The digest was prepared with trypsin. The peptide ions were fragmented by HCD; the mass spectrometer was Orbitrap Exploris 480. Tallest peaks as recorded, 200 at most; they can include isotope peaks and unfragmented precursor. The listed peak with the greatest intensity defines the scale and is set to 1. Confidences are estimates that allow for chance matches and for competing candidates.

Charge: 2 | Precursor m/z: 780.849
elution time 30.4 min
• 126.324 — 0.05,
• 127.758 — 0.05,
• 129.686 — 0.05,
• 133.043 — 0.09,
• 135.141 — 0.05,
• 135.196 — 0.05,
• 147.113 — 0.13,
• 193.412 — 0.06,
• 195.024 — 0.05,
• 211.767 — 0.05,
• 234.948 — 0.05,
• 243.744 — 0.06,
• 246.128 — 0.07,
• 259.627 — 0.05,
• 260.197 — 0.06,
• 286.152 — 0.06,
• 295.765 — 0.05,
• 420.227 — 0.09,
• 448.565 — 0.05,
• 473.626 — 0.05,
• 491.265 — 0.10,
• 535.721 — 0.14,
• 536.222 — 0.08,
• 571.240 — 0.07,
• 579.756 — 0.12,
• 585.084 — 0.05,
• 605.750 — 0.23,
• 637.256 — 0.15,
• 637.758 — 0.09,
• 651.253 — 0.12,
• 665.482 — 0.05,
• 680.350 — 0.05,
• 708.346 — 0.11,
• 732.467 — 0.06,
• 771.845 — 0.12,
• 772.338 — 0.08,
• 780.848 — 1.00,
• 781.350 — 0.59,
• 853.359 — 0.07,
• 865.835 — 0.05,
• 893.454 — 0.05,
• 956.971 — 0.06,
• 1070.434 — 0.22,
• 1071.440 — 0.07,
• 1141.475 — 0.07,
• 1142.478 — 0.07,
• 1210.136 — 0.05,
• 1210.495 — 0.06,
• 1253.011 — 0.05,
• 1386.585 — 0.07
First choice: [+42.0106]-SRHEGVSC[+57.0215]DAC[+57.0215]LK (99%)
Chemical formula: C61H101N21O23S2; Share of listed intensity explained: 62%; Bonds covered: 6 of 12; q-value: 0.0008; Precursor neutral mass: 1559.683 Da
Peak assignments:
mz,ion
147.113,y1
260.197,y2
420.227,y3
491.265,y4
853.359,y7
286.152,b2
708.346,b6
1070.434,b9
535.721,b9²⁺
1141.475,b10
571.240,b10²⁺
651.253,b11²⁺
680.350,a6
771.845,precursor-H2O²⁺
780.848,precursor²⁺
133.043,Imm-C(cam)
536.222,b9²⁺ isotope
781.350,precursor²⁺ isotope
1071.440,b9 isotope
1142.478,b10 isotope